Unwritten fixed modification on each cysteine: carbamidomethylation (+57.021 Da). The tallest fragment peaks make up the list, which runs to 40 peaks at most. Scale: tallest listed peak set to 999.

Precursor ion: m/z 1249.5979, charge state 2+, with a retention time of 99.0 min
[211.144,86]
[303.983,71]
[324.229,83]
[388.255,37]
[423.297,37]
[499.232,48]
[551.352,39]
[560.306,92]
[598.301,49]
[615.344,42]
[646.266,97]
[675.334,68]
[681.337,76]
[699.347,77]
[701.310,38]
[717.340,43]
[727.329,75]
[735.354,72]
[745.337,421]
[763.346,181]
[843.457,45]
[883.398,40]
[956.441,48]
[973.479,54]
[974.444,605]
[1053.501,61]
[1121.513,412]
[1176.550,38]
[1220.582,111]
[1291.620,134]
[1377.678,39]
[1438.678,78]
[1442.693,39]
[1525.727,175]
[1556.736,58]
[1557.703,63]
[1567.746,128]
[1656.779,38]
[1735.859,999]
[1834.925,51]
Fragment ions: [(388.255, "y3"), (560.306, "y5"), (675.334, "y6"), (974.444, "y9"), (1121.513, "y10"), (1220.582, "y11"), (1291.620, "y12"), (1438.678, "y13"), (1525.727, "y14"), (1735.859, "y16"), (1834.925, "y17"), (763.346, "b8"), (973.479, "b10"), (1377.678, "b14"), (956.441, "y9-H2O"), (1053.501, "y20-H2O++"), (499.232, "b6-CH4SO"), (646.266, "b7-H2O"), (699.347, "b8-CH4SO"), (745.337, "b8-H2O"), (735.354, "a8"), (211.144, "int(PI)")]
Suggested sequence: GLGM[Oxidation]GMTVPISFAVFPSDDGDLQK, 45% or GLGMGM[Oxidation]TVPISFAVFPSDDGDLQK, 45%

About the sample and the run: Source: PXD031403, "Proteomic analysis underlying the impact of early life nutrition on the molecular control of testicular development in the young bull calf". Material from Bos taurus was analysed. The sample: material: testes parenchyma. enzyme=trypsin. The fragmentation method was HCD, and the measurements were made on Q Exactive.